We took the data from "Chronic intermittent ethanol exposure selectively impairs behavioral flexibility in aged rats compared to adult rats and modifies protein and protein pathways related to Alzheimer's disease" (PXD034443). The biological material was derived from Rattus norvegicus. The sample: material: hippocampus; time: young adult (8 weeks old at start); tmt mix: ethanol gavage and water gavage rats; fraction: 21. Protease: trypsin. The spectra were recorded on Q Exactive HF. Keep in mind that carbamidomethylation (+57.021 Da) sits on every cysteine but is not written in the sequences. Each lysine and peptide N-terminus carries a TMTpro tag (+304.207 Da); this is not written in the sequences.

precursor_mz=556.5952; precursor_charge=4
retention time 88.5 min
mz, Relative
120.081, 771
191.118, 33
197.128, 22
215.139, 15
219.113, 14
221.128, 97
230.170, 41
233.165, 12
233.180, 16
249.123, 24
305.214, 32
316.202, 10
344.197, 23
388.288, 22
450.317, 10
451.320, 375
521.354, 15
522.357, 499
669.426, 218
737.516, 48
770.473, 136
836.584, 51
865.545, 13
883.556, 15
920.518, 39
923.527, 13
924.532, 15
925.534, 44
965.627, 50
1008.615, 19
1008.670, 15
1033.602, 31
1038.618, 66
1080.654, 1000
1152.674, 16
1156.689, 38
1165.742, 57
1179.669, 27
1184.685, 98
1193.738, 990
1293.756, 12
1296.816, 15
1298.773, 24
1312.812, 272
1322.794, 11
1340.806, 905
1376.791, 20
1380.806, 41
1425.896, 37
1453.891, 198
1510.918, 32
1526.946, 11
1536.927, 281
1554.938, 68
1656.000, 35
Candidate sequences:
* KVEDLFLTFAK	0.99
Mods: only the fixed ones
Elemental formula: C87[13C]21H174N16[15N]6O26
Monoisotopic mass: 2222.3496 Da
Error: +0.9 ppm
Explained intensity: 89%
Cleavages seen: 10 of 10
Observed mass: 2222.352 Da
Stretches of unproven order: none
Peaks accounted for: imm. F 120.08, internal FA-CO 191.12, internal LT-H2O 197.13, internal LT 215.14, internal FA 219.11, internal TF-CO 221.13, internal TF 249.12, intact tag 305.21, y1 451.32, y2 522.36, y3 669.43, b1 737.52, y4 770.47, b2 836.58, y5-H2O 865.55, y5 883.56, b3 965.63, b4 1080.65, a5 1165.74, b5 1193.74, a6 1312.81, b6-H2O 1322.79, b6 1340.81, a7 1425.90, b7 1453.89, a8 1526.95, b8-H2O 1536.93, b8 1554.94